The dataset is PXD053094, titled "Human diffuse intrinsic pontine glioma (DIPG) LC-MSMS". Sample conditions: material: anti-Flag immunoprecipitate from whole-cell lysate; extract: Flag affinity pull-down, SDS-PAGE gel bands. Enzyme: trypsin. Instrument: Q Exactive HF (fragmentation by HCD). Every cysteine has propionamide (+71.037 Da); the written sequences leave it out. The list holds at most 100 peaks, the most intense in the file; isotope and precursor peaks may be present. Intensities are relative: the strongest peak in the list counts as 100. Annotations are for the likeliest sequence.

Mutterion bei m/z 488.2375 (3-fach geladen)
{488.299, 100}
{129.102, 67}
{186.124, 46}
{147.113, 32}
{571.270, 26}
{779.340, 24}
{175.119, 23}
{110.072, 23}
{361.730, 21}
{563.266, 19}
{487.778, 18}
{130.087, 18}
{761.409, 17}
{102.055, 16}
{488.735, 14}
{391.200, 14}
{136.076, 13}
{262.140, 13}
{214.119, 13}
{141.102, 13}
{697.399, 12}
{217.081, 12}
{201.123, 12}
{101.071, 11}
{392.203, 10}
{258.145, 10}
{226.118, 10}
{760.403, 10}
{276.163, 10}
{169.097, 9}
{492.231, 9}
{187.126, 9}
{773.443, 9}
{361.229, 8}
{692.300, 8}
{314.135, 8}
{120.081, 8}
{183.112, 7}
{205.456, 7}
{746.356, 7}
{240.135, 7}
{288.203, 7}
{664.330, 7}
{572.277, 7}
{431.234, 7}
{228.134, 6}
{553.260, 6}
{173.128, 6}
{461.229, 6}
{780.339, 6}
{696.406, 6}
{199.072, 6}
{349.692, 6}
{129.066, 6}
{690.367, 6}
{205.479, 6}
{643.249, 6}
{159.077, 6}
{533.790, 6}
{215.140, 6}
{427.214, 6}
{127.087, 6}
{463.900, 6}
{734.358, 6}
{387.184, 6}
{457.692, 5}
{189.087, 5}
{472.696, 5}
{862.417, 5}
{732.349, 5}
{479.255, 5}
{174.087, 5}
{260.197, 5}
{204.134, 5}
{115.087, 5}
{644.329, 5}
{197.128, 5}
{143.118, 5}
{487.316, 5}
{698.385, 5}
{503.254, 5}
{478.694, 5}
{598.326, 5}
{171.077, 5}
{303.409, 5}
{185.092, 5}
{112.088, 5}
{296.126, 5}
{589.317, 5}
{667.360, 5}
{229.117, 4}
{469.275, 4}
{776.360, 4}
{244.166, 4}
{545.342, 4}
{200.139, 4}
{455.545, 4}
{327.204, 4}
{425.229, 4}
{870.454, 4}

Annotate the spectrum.
ion	m/z
Imm-E	102.055
y1-H2O	129.102
y1-NH3	130.087
y1	147.113
b3-H2O++	169.097
b2-H2O	240.135
b2	258.145
int(EPS-H2O)	296.126
int(EPS)	314.135
a3	327.204
y3-H2O	387.184
y4	492.231
b5-H2O	553.260
y5	563.266
b5	571.270
b5 isotope	572.277
y6	692.300
y7	779.340
y7 isotope	780.339

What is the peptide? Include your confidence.
KEPSEISEASEEK, secure